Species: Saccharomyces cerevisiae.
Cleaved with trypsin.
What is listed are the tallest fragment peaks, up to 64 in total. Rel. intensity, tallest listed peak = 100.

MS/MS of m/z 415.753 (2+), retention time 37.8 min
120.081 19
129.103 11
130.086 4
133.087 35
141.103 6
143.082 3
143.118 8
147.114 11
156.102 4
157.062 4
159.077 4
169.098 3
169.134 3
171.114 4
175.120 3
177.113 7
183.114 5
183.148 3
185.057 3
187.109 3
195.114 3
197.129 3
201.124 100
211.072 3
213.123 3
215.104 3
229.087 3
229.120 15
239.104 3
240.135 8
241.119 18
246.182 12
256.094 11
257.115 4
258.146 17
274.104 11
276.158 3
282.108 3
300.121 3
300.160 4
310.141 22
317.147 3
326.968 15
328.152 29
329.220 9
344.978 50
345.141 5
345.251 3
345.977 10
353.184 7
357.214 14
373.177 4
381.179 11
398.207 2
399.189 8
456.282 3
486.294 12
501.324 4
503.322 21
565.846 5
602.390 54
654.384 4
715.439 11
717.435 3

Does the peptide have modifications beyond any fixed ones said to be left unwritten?
None.

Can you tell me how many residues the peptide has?
Number of residues: 8.

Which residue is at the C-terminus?
The residue is lysine (K).

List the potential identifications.
1. DIVSAVVK | fairly high, 95%

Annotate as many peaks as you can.
147.114 [y1]; 246.182 [y2]; 345.251 [y3]; 503.322 [y5]; 602.390 [y6]; 229.120 [b2]; 129.103 [y1-H2O]; 130.086 [y1-NH3]; 486.294 [y5-NH3]; 201.124 [a2]; 240.135 [int VSA-H2O]; 258.146 [int VSA]; 357.214 [int VSAV]

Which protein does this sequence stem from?
Alcohol dehydrogenase 2 (ADH2, P00331), residues 227 to 234.

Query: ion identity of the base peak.
You are looking at a2 at m/z 201.124, which corresponds to the first 2 residues (DI), charge 1+, minus CO.

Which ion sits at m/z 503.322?
mz=503.322; ion=y5; description=the last 5 residues (SAVVK), charge 1+

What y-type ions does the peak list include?
y1, y2, y3, y5 and y6.